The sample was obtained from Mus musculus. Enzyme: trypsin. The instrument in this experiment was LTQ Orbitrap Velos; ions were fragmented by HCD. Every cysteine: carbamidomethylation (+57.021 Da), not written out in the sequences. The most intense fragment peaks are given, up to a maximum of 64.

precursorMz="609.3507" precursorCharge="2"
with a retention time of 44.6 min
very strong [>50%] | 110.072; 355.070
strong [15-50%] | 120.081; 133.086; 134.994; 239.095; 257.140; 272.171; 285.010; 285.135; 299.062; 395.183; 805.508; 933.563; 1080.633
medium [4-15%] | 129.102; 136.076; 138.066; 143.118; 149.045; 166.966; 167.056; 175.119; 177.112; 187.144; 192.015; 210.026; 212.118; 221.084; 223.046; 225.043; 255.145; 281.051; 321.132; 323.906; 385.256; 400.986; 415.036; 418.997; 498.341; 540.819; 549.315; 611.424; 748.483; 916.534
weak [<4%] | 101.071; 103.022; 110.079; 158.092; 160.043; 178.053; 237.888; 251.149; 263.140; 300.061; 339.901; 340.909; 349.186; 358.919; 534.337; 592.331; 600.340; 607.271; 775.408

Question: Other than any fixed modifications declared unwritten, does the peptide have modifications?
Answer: No, none.

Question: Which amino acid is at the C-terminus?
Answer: The residue is arginine (R).

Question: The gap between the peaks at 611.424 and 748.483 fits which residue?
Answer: The match is histidine (H): gap 137.059, residue mass 137.059.

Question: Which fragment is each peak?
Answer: {"y1": 175.12, "y2": 272.17, "y3": 385.26, "y4": 498.34, "y5": 611.42, "y6": 748.48, "y7": 805.51, "y8": 933.56, "y9": 1080.63, "y9++": 540.82, "b2": 285.14, "b5": 607.27, "y1-NH3": 158.09, "y2-NH3": 255.15, "y8-NH3": 916.53, "b3-H2O": 395.18, "a2": 257.14, "prec-H2O++": 600.34, "internal HL": 251.15, "imm(Q)": 101.07, "imm(H)": 110.07, "imm(F)": 120.08}

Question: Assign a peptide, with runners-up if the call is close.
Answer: HFQGHLLLPR [very strong]

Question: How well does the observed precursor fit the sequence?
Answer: Error +3.2 ppm vs. calculated m/z 609.3487.

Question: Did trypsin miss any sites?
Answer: Count: 0.